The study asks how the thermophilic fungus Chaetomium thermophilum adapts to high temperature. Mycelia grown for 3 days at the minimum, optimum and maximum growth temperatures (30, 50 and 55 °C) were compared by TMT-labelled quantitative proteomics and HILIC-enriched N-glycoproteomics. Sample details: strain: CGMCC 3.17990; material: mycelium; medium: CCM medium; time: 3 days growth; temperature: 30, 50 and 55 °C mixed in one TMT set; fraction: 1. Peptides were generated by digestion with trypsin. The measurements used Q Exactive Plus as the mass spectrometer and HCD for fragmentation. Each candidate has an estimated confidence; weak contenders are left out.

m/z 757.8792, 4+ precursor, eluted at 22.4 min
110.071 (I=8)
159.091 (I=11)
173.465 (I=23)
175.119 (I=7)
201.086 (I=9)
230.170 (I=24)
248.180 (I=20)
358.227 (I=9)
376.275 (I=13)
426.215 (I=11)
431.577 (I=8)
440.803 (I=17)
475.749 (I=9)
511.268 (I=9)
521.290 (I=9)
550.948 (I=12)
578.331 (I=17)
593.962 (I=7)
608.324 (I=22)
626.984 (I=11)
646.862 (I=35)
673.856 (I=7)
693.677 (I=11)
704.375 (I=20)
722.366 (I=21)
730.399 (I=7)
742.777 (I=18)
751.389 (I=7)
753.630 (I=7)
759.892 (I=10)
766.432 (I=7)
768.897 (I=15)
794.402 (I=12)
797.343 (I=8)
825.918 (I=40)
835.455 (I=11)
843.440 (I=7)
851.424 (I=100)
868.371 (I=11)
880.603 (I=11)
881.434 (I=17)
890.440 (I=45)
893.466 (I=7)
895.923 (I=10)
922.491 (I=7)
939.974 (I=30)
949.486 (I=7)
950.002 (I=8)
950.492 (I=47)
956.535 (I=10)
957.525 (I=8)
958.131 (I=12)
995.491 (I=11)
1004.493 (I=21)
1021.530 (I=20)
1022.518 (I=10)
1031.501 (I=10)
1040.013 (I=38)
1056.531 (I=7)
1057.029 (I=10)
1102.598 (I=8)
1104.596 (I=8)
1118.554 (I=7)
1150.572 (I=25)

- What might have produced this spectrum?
  [TMT6plex]-QYSWGVAEVENEDHC[Carbamidomethyl]DFK[TMT6plex]K[TMT6plex] (0.99)

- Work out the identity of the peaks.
  376.275  y1
880.603  y3
440.803  y3 2+
578.331  y5 2+
646.862  y6 2+
431.577  y6 3+
704.375  y7 2+
768.897  y8 2+
825.918  y9 2+
550.948  y9 3+
890.440  y10 2+
593.962  y10 3+
939.974  y11 2+
626.984  y11 3+
1004.493  y12 2+
1040.013  y13 2+
693.677  y13 3+
358.227  b1
521.290  b2
608.324  b3
794.402  b4
851.424  b5
950.492  b6
1021.530  b7
1150.572  b8
759.892  y8-H2O 2+
881.434  y10-H2O 2+
995.491  y12-H2O 2+
1031.501  y13-NH3 2+
922.491  a6
753.630  p-NH3 4+
201.086  int(AE)
110.071  immonium H
159.091  immonium W
230.170  tag ion